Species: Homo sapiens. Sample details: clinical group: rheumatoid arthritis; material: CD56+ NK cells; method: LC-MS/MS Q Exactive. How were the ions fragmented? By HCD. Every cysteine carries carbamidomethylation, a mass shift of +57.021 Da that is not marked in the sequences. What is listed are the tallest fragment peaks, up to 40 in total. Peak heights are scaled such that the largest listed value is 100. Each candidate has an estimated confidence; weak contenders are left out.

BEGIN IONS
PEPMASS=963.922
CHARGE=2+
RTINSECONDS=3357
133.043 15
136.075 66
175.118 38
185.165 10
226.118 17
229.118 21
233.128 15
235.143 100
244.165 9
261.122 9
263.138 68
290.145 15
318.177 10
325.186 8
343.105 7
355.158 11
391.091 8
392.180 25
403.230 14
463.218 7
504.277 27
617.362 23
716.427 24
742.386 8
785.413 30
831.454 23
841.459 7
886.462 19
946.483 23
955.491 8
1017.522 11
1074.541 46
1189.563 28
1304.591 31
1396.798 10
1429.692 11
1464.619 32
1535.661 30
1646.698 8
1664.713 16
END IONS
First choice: YVEACDDGADDVLTIDR (prob. 0.99)
Modified residues: only the fixed ones; Formula: C79H123N21O33S; Theoretical neutral mass: 1925.8313 Da; Share of listed intensity explained: 79%; Bond coverage: 15 of 16
Peaks accounted for: {"Imm-C(cam)": 133.04, "Imm-Y": 136.08, "y1": 175.12, "int. VE": 229.12, "a2": 235.14, "b2": 263.14, "y2": 290.15, "int. CDD": 391.09, "b3": 392.18, "y3": 403.23, "b4": 463.22, "y4": 504.28, "y5": 617.36, "y6": 716.43, "y7": 831.45, "y8": 946.48, "y9": 1017.52, "y10": 1074.54, "y11": 1189.56, "y12": 1304.59, "y13": 1464.62, "y14": 1535.66, "y15-H2O": 1646.70, "y15": 1664.71}